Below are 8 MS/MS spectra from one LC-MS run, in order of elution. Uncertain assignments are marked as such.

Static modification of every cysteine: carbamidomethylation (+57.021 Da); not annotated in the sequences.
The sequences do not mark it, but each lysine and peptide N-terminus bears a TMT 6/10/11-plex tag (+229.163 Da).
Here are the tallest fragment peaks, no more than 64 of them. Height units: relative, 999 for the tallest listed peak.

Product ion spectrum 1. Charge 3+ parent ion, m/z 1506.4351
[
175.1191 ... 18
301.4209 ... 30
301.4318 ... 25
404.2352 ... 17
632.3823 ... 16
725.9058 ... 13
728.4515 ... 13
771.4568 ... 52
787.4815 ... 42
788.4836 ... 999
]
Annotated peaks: 175.1191 = y1 | 788.4836 = b9^2
Leading candidate: RKIELNSYLQSLM[+15.9949]N[+0.9840]ASTDVAECDLVCTFFHPLLR as its M+1 isotope (speculative) / RKIELNSYLQSLM[+15.9949]NASTDVAECDLVCTFFHPLLR as its M+2 isotope (speculative) / RKIELNSYLQ[+0.9840]SLM[+15.9949]NASTDVAECDLVCTFFHPLLR as its M+1 isotope (speculative) / RKIELN[+0.9840]SYLQSLM[+15.9949]NASTDVAECDLVCTFFHPLLR as its M+1 isotope (speculative)
A deamidated peptide is hard to tell from a heavier isotope of the unmodified one.

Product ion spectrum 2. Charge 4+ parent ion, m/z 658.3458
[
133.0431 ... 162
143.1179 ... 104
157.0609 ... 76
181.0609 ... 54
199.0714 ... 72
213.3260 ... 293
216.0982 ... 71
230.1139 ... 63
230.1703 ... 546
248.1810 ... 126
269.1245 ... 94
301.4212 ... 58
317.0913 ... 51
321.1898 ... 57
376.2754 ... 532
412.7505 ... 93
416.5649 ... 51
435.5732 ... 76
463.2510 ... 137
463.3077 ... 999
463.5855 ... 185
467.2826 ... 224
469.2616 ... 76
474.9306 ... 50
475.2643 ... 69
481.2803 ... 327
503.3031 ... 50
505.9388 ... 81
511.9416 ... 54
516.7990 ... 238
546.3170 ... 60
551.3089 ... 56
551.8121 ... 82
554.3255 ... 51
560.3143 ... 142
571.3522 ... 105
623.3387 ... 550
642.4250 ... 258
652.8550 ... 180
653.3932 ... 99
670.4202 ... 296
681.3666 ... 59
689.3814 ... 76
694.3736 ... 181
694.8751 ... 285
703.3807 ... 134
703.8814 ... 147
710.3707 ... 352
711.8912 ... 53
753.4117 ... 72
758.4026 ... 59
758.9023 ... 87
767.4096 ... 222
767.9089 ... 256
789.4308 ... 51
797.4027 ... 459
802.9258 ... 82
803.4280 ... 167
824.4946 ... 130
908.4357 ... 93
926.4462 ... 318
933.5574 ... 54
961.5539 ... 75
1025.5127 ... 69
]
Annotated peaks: 133.0431 = imm(C(cam)) | 216.0982 = SQ internal | 230.1139 = TQ internal | 230.1703 = intact tag | 321.1898 = b7^3 | 376.2754 = y1 | 412.7505 = b6^2 | 416.5649 = b10^3 | 435.5732 = b11^3 | 463.3077 = y2 | 481.2803 = b7^2 | 511.9416 = b13^3 | 516.7990 = b8^2 | 551.3089 = b9-H2O^2 | 551.8121 = b9-H2O^2+i | 554.3255 = b3-NH3 | 560.3143 = b9^2 | 571.3522 = b3 | 623.3387 = y3 | 642.4250 = a4 | 652.8550 = b11^2 | 653.3932 = b4-NH3 | 670.4202 = b4 | 694.3736 = b12-H2O^2 | 694.8751 = b12-H2O^2+i | 703.3807 = b12^2 | 703.8814 = b12^2+i | 710.3707 = y4 | 758.4026 = b13-H2O^2 | 758.9023 = b13-NH3^2 | 767.4096 = b13^2 | 767.9089 = b13^2+i | 797.4027 = y5 | 802.9258 = b14^2 | 803.4280 = b14^2+i | 824.4946 = b6 | 908.4357 = y6-H2O | 926.4462 = y6 | 933.5574 = a7 | 961.5539 = b7 | 1025.5127 = y7
Leading candidate: RGQVPGHASQGTQAVESSCSK as its M+1 isotope (firm)

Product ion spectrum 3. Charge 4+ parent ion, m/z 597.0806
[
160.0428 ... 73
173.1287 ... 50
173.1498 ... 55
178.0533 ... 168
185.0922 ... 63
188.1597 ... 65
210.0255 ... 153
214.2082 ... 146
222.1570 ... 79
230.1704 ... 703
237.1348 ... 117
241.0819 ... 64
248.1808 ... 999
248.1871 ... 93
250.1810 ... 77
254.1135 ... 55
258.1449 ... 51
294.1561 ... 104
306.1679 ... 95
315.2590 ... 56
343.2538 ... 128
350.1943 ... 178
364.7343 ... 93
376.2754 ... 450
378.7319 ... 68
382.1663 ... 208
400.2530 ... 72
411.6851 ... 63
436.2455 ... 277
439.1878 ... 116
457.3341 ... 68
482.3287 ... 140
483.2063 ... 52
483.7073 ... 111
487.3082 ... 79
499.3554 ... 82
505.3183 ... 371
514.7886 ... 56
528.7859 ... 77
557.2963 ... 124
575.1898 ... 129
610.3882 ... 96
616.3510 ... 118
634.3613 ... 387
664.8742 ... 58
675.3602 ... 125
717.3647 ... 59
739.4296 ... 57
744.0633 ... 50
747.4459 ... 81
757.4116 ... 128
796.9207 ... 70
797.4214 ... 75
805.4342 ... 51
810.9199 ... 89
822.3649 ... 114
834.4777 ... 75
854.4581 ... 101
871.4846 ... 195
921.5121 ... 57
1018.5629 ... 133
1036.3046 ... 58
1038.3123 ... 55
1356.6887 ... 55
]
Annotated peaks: 185.0922 = PS internal | 230.1704 = intact tag | 250.1810 = b2^2 | 315.2590 = a1 | 343.2538 = b1 | 376.2754 = y1 | 378.7319 = b4^2 | 436.2455 = b5^2 | 482.3287 = b2-NH3 | 487.3082 = y2-H2O | 499.3554 = b2 | 505.3183 = y2 | 528.7859 = b7^2 | 557.2963 = b8^2 | 610.3882 = b3-NH3 | 616.3510 = y3-H2O | 634.3613 = y3 | 664.8742 = y10^2 | 675.3602 = b10-NH3^2 | 739.4296 = b4-NH3 | 747.4459 = y4 | 757.4116 = y12^2 | 810.9199 = b13-NH3^2 | 834.4777 = y5 | 854.4581 = b5-NH3 | 871.4846 = b5 | 921.5121 = y6 | 1018.5629 = y7
Leading candidate: IRQEDGQGPRPSSIEEK as its M+1 isotope (firm)
From protein: Caskin-1 (Caskin1, Q6P9K8)

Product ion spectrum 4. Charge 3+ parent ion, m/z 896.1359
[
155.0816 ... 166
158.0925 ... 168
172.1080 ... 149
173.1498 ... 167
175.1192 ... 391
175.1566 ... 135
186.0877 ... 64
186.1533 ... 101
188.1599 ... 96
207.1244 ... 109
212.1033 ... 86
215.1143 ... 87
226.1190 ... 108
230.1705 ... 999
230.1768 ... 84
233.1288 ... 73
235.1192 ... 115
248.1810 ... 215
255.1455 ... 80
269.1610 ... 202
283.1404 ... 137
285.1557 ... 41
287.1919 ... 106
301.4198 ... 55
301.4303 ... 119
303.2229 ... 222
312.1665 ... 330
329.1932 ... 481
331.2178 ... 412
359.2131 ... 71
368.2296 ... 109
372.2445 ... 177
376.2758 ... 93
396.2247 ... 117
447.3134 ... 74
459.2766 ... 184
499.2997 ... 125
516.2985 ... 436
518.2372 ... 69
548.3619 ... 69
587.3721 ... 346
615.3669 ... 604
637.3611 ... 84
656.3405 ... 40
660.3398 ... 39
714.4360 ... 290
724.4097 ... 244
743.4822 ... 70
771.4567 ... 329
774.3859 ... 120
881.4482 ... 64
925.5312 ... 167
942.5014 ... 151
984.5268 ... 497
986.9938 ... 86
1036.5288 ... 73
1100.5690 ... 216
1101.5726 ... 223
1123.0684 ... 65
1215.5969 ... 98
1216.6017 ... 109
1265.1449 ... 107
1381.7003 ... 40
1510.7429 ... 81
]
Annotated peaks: 155.0816 = GP internal | 158.0925 = y1-NH3 | 175.1192 = y1 | 186.0877 = QG internal | 207.1244 = PH-CO internal | 212.1033 = GPG internal | 215.1143 = y2-NH3 | 226.1190 = PQ internal | 230.1705 = intact tag | 235.1192 = PH internal | 283.1404 = PQG internal | 285.1557 = QGV internal | 303.2229 = a1 | 312.1665 = y3-NH3 | 329.1932 = y3 | 331.2178 = b1 | 396.2247 = PQGL internal | 459.2766 = b2 | 499.2997 = y5 | 516.2985 = b3 | 518.2372 = PGPHE internal | 587.3721 = a4 | 615.3669 = b4 | 656.3405 = PYPQGL internal | 714.4360 = b5 | 724.4097 = y7 | 771.4567 = b6 | 925.5312 = b8 | 984.5268 = y9 | 986.9938 = y18^2 | 1036.5288 = y19^2 | 1123.0684 = b19^2 | 1510.7429 = y13-NH3
Leading candidate: TQGVVGPGPHEEQ[+0.9840]RPYPQGLPGR (good)
Error: +1.2 ppm | From protein: Protein bassoon (Bsn, O88737)

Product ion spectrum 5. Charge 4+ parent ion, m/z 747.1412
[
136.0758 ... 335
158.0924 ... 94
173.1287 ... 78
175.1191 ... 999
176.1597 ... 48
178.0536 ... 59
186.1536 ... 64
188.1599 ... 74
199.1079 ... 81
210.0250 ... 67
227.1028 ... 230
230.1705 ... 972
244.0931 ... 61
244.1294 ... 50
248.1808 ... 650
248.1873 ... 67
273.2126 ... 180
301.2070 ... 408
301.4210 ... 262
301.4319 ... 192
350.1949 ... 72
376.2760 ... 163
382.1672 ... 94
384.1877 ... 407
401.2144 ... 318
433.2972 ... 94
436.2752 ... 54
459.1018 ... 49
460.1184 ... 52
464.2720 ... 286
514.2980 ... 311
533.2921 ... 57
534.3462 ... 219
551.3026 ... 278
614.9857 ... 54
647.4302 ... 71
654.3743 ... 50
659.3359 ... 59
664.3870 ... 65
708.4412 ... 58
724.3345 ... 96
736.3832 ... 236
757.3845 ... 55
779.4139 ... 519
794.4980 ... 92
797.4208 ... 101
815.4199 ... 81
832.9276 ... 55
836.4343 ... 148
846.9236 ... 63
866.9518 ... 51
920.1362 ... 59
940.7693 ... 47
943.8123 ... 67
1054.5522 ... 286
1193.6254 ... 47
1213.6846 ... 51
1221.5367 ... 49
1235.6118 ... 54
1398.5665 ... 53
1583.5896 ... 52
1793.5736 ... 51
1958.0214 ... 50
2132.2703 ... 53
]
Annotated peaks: 136.0758 = imm(Y) | 158.0924 = y1-NH3 | 175.1191 = y1 | 199.1079 = PE-CO internal | 227.1028 = PE internal | 230.1705 = intact tag | 244.0931 = NE internal | 273.2126 = a1 | 301.2070 = b1 | 384.1877 = y3-NH3 | 401.2144 = y3 | 436.2752 = a2 | 464.2720 = b2 | 514.2980 = y4 | 533.2921 = b3-H2O | 551.3026 = b3 | 664.3870 = b4 | 757.3845 = y6 | 779.4139 = b5 | 797.4208 = y14^2 | 836.4343 = b6 | 866.9518 = y15-NH3^2 | 1054.5522 = y9 | 1193.6254 = y10-NH3 | 1235.6118 = b10
Leading candidate: AYSIDGPNTSRPQSARPSINEIPER as its M+1 isotope (good)
From protein: Erbin (Erbin, Q80TH2)

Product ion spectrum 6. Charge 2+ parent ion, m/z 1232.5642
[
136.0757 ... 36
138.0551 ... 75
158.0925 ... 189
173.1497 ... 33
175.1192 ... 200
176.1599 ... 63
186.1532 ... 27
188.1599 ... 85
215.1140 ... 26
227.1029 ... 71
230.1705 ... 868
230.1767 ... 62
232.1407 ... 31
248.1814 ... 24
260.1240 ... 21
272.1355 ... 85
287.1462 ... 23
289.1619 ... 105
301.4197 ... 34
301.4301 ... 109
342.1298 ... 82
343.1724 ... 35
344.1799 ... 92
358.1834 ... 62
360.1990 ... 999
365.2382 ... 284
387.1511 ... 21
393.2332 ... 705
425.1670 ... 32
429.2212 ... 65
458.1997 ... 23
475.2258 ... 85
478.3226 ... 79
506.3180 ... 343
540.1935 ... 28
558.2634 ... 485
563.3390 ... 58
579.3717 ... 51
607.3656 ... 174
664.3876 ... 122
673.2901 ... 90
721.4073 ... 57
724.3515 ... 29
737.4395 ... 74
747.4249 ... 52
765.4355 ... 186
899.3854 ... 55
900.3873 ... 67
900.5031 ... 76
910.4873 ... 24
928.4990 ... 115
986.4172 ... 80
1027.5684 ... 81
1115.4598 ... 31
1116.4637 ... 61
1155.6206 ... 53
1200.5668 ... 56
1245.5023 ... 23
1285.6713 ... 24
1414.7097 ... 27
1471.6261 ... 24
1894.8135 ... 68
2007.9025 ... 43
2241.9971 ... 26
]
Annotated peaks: 136.0757 = imm(Y) | 158.0925 = y1-NH3 | 175.1192 = y1 | 215.1140 = y2-NH3 | 227.1029 = PE internal | 230.1705 = intact tag | 232.1407 = y2 | 260.1240 = TGT internal | 272.1355 = y3-NH3 | 289.1619 = y3 | 342.1298 = PED internal | 343.1724 = y4-NH3 | 360.1990 = y4 | 365.2382 = a1 | 387.1511 = QEE internal | 393.2332 = b1 | 458.1997 = y5-NH3 | 475.2258 = y5 | 478.3226 = a2 | 506.3180 = b2 | 558.2634 = y6-CH4SO | 579.3717 = a3 | 607.3656 = b3 | 664.3876 = b4 | 673.2901 = y7-CH4SO | 737.4395 = a5 | 747.4249 = b5-H2O | 765.4355 = b5 | 899.3854 = y9-CH4SO | 900.3873 = y9-CH4SO+i | 900.5031 = a6 | 910.4873 = b6-H2O | 928.4990 = b6 | 986.4172 = y10-CH4SO | 1027.5684 = b7 | 1115.4598 = y11-CH4SO | 1116.4637 = y11-CH4SO+i | 1155.6206 = b8 | 1471.6261 = y14-CH4SO
Leading candidate: YLTGTYVQEESPEDM[+15.9949]DAGGR as its M+1 isotope (good)
From protein: Arf-GAP with GTPase, ANK repeat and PH domain-containing protein 1 (Agap1, E9Q3K3)

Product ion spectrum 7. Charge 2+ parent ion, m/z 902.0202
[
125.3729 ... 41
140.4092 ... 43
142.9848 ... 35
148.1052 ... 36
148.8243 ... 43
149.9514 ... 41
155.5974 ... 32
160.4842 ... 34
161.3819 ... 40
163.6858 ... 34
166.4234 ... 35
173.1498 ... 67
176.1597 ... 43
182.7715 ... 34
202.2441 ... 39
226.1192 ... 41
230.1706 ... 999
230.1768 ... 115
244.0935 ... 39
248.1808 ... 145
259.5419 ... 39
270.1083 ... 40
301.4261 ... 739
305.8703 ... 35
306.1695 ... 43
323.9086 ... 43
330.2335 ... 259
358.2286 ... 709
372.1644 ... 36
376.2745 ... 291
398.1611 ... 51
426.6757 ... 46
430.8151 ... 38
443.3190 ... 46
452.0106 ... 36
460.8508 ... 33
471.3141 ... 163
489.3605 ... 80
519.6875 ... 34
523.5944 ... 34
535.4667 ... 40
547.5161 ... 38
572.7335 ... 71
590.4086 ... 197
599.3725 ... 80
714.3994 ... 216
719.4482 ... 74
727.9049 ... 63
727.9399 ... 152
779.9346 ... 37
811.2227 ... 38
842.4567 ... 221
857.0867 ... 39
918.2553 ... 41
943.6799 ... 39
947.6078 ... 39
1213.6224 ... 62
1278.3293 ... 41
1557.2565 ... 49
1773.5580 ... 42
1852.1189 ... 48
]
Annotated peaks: 230.1706 = intact tag | 330.2335 = a1 | 358.2286 = b1 | 376.2745 = y1 | 443.3190 = a2 | 471.3141 = b2 | 489.3605 = y2 | 590.4086 = y3 | 599.3725 = b3 | 714.3994 = b4 | 719.4482 = y4 | 842.4567 = b5 | 1213.6224 = b8
Leading candidate: QIQN[+0.9840]QLEETLK (firm)
Error: +3.7 ppm | From protein: BAR/IMD domain-containing adapter protein 2 (Baiap2, Q8BKX1)

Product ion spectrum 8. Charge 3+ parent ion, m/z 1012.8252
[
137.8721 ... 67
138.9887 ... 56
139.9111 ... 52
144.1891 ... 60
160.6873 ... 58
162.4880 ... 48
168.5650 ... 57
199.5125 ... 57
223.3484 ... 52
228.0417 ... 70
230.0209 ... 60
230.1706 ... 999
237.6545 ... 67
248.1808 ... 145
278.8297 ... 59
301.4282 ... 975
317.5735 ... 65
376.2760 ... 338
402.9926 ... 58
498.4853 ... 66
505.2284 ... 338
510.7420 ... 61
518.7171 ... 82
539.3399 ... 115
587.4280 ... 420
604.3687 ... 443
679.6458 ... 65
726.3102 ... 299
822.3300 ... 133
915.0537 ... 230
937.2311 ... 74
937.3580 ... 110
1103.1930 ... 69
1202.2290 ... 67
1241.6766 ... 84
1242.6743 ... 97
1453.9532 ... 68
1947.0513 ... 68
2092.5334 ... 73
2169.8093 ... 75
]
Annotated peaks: 230.1706 = intact tag | 376.2760 = y1 | 505.2284 = b2 | 604.3687 = y3 | 822.3300 = b5 | 937.3580 = b6
Leading candidate: CDMADDASDGKDELSYSIPMK as its M+1 isotope (good)
From protein: Frmpd3 (Frmpd3, A0A3G0YW97)

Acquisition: Taxon: Mus musculus. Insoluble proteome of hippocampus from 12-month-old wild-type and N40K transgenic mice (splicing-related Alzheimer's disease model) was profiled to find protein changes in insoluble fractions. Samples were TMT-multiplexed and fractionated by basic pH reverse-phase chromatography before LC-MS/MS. Recorded for this sample: run type: fraction series; material: hippocampus; time: 12 months of age; extract: RIPA-insoluble fraction (8 M urea, 2% SDS); tmt mix: wild type and N40K transgenic; fraction: 35. enzyme=trypsin. Acquired on Q Exactive HF with HCD.